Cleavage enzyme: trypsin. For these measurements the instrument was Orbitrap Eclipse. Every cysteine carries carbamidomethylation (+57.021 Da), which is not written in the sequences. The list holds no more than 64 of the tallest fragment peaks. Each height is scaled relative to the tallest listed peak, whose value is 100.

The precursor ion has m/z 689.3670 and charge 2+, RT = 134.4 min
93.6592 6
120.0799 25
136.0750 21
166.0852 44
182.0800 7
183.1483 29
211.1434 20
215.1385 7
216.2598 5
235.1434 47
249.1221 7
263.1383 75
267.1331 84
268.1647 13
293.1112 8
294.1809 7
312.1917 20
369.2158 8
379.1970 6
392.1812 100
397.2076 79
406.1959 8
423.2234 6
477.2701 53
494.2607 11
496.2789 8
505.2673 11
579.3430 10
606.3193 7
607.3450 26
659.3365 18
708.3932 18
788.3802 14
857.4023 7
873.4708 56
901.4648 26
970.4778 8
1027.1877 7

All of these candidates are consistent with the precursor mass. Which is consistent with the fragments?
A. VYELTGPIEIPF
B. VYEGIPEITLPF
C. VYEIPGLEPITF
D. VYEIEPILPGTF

Best fit: C
A count of matched b and y ions gives 6 for A, 7 for B, 9 for C and 6 for D.

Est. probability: 99%
Marked peaks: 120.0799 is immonium F; 136.0750 is immonium Y; 166.0852 is y1; 183.1483 is internal IP-CO; 211.1434 is internal IP; 215.1385 is internal IT; 235.1434 is a2; 249.1221 is y2-H2O; 263.1383 is b2; 267.1331 is y2; 268.1647 is internal IPG; 293.1112 is internal YE; 294.1809 is internal PIT-H2O; 312.1917 is internal PIT; 392.1812 is b3; 397.2076 is internal EIPG; 406.1959 is internal YEI; 477.2701 is y4; 494.2607 is internal PGLEP; 505.2673 is b4; 607.3450 is internal PGLEPI; 659.3365 is b6; 873.4708 is y8; 901.4648 is b8